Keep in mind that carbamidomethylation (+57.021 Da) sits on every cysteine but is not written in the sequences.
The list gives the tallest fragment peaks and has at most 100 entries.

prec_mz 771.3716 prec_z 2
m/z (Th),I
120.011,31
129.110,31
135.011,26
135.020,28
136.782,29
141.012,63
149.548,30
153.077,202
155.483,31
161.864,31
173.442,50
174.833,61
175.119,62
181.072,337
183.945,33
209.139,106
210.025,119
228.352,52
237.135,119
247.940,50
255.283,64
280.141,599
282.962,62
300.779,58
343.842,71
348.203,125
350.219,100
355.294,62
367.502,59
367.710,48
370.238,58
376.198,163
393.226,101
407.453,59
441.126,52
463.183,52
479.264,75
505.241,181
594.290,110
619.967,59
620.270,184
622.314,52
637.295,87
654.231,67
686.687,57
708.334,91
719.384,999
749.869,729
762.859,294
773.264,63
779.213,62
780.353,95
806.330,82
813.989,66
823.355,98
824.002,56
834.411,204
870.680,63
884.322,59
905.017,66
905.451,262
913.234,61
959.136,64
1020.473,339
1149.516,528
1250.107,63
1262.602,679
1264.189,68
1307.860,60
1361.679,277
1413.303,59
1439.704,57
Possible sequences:
1. (+43.01)-HVLEDADPTFAQR (0.85)
PTMs: carbamylation on the N-terminus
Calculated monoisotopic mass: 1540.7270 Da
Matched intensity: 53%
Bonds covered: 8 of 12
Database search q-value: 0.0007
Protein: 3-isopropylmalate dehydratase small subunit (leuD, A0A916KLY0)
Protein positions: 36-48
Protein's organism: Dehalococcoides mccartyi
Measured neutral mass: 1540.729 Da
What each peak is: 153.08: a1, 175.12: y1, 181.07: b1, 280.14: b2, 393.23: b3, 637.30: b5, 708.33: b6, 719.38: y6, 762.86: precursor-NH3^2, 823.36: b7, 834.41: y7, 905.45: y8, 1020.47: y9, 1149.52: y10, 1262.60: y11, 1361.68: y12

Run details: Source organism: Dehalococcoides mccartyi CBDB1. Sample details: strain: CBDB1; material: cells; medium: carbonate-buffered synthetic medium with acetate, hydrogen and 1,2,3-trichlorobenzene. Digested with trypsin.